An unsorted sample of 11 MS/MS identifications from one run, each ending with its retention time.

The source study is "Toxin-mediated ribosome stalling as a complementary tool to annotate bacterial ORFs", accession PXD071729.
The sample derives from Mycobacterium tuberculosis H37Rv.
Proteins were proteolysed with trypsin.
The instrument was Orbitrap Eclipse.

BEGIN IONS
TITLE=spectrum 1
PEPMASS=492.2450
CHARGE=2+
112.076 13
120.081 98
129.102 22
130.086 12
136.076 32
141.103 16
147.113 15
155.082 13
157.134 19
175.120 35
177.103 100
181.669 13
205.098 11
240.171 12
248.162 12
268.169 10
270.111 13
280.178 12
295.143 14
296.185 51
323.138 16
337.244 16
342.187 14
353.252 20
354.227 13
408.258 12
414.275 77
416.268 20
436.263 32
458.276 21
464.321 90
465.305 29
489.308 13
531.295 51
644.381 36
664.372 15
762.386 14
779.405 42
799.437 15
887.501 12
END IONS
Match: GFDSYPGIK (prob. 99%)
Peak identities: 147.113 = y1 | 414.275 = y4 | 664.372 = y6 | 779.405 = y7 | 205.098 = b2 | 129.102 = y1-H2O | 130.086 = y1-NH3 | 762.386 = y7-NH3 | 177.103 = a2 | 268.169 = int PGI | 120.081 = immonium F | 136.076 = immonium Y
Retention time: 61.0 min

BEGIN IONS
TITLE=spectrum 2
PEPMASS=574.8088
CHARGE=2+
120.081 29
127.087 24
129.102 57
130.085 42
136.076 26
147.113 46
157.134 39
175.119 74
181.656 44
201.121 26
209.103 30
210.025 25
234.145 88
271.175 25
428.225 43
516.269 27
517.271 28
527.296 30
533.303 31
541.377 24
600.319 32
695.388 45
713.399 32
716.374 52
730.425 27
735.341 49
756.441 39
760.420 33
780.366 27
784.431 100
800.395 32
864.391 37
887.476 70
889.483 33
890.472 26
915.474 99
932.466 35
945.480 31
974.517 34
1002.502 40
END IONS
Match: RGVDVVSAMSK (prob. 99%)
Peak identities: 147.113 = y1 | 234.145 = y2 | 428.225 = b4 | 527.296 = b5 | 713.399 = b7 | 784.431 = b8 | 915.474 = b9 | 1002.502 = b10 | 129.102 = y1-H2O | 130.085 = y1-NH3 | 695.388 = b7-H2O | 756.441 = a8 | 887.476 = a9
Retention time: 50.1 min

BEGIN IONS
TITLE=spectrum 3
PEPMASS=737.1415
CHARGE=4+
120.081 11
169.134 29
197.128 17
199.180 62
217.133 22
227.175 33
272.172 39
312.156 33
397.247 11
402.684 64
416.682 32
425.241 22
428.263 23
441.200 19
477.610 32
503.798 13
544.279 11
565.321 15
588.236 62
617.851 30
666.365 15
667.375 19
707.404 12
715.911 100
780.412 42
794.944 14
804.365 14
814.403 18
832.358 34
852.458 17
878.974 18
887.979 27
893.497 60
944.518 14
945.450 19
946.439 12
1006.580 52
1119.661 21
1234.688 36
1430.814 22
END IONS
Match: ILPVEDM(ox)PFLADGTPVDIILNTHGVPR (prob. 99%)
Peak identities: 272.172 = y2 | 428.263 = y4 | 565.321 = y5 | 666.365 = y6 | 780.412 = y7 | 893.497 = y8 | 1006.580 = y9 | 503.798 = y9²⁺ | 1119.661 = y10 | 1234.688 = y11 | 617.851 = y11²⁺ | 1430.814 = y13 | 715.911 = y13²⁺ | 477.610 = y13³⁺ | 794.944 = y15²⁺ | 852.458 = y16²⁺ | 887.979 = y17²⁺ | 944.518 = y18²⁺ | 227.175 = b2 | 814.403 = b7 | 707.404 = y13-NH3²⁺ | 878.974 = y17-H2O²⁺ | 199.180 = a2 | 169.134 = int PV-CO | 197.128 = int PV | 312.156 = int PVD | 425.241 = int PVDI | 441.200 = int PVED | 544.279 = int PFLAD | 588.236 = int PVEDM(ox) | 120.081 = immonium F
Retention time: 112.1 min

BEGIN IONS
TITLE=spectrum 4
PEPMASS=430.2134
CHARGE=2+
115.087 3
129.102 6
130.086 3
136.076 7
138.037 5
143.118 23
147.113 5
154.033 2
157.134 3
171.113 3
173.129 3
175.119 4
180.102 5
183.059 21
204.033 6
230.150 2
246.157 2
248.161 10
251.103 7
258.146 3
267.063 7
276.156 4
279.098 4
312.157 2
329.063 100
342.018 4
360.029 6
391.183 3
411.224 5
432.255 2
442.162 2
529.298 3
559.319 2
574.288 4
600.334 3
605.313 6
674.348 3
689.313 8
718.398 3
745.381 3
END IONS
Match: GLDYYTK (prob. 99%)
Peak identities: 147.113 = y1 | 248.161 = y2 | 411.224 = y3 | 574.288 = y4 | 689.313 = y5 | 171.113 = b2 | 129.102 = y1-H2O | 130.086 = y1-NH3 | 230.150 = y2-H2O | 143.118 = a2 | 258.146 = a3 | 442.162 = int DYY | 136.076 = immonium Y
Retention time: 43.4 min

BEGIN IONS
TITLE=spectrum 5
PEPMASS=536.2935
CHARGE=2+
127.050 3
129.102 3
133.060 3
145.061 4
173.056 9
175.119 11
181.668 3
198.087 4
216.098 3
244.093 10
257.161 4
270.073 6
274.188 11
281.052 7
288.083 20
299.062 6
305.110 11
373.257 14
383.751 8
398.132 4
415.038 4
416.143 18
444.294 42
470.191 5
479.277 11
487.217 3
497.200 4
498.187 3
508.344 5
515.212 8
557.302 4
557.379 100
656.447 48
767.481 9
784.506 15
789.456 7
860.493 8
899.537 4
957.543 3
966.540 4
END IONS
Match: DGDQVLAVVR (prob. 99%)
Peak identities: 175.119 = y1 | 274.188 = y2 | 373.257 = y3 | 444.294 = y4 | 557.379 = y5 | 656.447 = y6 | 784.506 = y7 | 899.537 = y8 | 173.056 = b2 | 288.083 = b3 | 416.143 = b4 | 515.212 = b5 | 257.161 = y2-NH3 | 767.481 = y7-NH3 | 270.073 = b3-H2O | 398.132 = b4-H2O | 497.200 = b5-H2O | 498.187 = b5-NH3 | 145.061 = a2 | 487.217 = a5 | 216.098 = int DQ-CO | 244.093 = int DQ
Retention time: 66.0 min

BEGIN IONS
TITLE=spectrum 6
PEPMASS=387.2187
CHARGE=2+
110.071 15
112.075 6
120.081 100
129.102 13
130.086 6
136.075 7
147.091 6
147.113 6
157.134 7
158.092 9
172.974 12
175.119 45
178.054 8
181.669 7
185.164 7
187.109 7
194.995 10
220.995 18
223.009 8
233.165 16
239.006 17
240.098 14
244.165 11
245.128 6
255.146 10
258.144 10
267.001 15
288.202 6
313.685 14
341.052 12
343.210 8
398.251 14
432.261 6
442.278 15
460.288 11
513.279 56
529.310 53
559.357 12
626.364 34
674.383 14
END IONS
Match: FPSVAPR (prob. 99%)
Peak identities: 175.119 = y1 | 343.210 = y3 | 442.278 = y4 | 529.310 = y5 | 626.364 = y6 | 313.685 = y6²⁺ | 245.128 = b2 | 158.092 = y1-NH3 | 255.146 = y2-NH3 | 187.109 = int SV | 258.144 = int SVA | 120.081 = immonium F
Retention time: 49.9 min

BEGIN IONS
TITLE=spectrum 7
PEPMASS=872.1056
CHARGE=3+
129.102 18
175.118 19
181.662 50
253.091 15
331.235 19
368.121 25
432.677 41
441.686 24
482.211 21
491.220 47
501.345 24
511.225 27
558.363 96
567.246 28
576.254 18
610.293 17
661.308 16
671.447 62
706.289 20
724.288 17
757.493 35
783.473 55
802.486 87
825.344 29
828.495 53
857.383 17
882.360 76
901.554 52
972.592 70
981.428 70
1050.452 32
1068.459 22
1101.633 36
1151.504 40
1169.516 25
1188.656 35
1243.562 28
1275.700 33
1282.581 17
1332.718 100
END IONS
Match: DHDPTSATGVSTIGSSEAVMLGGLALK (prob. 99%)
Peak identities: 331.235 = y3 | 501.345 = y5 | 558.363 = y6 | 671.447 = y7 | 802.486 = y8 | 901.554 = y9 | 972.592 = y10 | 1101.633 = y11 | 1188.656 = y12 | 1275.700 = y13 | 1332.718 = y14 | 253.091 = b2 | 368.121 = b3 | 724.288 = b7 | 825.344 = b8 | 882.360 = b9 | 441.686 = b9²⁺ | 981.428 = b10 | 491.220 = b10²⁺ | 1068.459 = b11 | 1169.516 = b12 | 1282.581 = b13 | 857.383 = b18²⁺ | 129.102 = y1-H2O | 706.289 = b7-H2O | 432.677 = b9-H2O²⁺ | 482.211 = b10-H2O²⁺ | 1050.452 = b11-H2O | 1151.504 = b12-H2O | 576.254 = b12-H2O²⁺ | 661.308 = b14-H2O²⁺
Retention time: 101.5 min

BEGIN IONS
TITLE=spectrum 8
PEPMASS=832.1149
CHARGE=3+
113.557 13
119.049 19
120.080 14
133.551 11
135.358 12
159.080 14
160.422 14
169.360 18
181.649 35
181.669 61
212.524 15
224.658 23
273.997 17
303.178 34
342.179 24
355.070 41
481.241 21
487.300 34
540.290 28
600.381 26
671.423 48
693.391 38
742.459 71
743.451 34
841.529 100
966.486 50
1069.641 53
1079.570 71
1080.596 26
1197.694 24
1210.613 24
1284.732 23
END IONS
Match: HTEILVDTGIMSGADIVAAIALGAR (prob. 99%)
Peak identities: 303.178 = y3 | 487.300 = y5 | 600.381 = y6 | 671.423 = y7 | 742.459 = y8 | 841.529 = y9 | 1069.641 = y11 | 1197.694 = y13 | 1284.732 = y14 | 481.241 = b4 | 693.391 = b6 | 966.486 = b9 | 1079.570 = b10 | 540.290 = b10²⁺ | 1210.613 = b11
Retention time: 122.4 min

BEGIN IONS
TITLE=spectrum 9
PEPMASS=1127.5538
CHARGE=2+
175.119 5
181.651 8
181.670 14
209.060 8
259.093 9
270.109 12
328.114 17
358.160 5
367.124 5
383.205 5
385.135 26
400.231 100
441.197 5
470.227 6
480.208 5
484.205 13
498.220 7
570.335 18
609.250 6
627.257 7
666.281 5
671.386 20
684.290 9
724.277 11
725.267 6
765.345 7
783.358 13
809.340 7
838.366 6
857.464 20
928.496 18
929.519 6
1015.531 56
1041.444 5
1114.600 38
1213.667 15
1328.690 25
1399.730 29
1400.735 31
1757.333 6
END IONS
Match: EEVGPDDIADVVSAWTGIPAGR (prob. 99%)
Peak identities: 175.119 = y1 | 400.231 = y4 | 570.335 = y6 | 671.386 = y7 | 857.464 = y8 | 928.496 = y9 | 1015.531 = y10 | 1114.600 = y11 | 1213.667 = y12 | 1328.690 = y13 | 1399.730 = y14 | 259.093 = b2 | 358.160 = b3 | 627.257 = b6 | 1041.444 = b10 | 383.205 = y4-NH3 | 609.250 = b6-H2O | 724.277 = b7-H2O | 270.109 = int GPD | 328.114 = int PDD | 385.135 = int GPDD | 441.197 = int PDDI | 1400.735 = y14+i
Retention time: 118.1 min

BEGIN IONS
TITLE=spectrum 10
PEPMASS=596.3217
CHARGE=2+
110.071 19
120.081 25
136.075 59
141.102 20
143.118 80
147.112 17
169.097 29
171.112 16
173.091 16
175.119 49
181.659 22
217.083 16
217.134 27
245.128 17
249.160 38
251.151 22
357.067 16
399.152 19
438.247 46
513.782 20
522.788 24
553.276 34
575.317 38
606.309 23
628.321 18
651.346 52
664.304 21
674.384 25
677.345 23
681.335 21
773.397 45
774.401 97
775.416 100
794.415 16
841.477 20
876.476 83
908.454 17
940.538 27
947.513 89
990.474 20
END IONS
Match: FPATTVTEVAR (prob. 99%)
Peak identities: 175.119 = y1 | 575.317 = y5 | 674.384 = y6 | 876.476 = y8 | 947.513 = y9 | 522.788 = y10²⁺ | 245.128 = b2 | 513.782 = y10-H2O²⁺ | 217.134 = a2 | 120.081 = immonium F
Retention time: 62.7 min

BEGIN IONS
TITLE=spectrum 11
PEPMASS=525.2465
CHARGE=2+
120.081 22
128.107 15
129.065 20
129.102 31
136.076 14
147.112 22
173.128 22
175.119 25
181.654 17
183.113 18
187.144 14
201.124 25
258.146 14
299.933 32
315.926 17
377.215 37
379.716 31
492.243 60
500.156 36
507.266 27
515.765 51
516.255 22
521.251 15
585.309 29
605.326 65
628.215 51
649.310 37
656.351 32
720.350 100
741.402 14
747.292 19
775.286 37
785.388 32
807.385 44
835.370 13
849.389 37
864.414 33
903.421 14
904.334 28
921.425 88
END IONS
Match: GAGGSDLDTTR (prob. 99%)
Peak identities: 175.119 = y1 | 377.215 = y3 | 492.243 = y4 | 605.326 = y5 | 720.350 = y6 | 807.385 = y7 | 864.414 = y8 | 921.425 = y9 | 129.065 = b2 | 903.421 = y9-H2O
Retention time: 26.4 min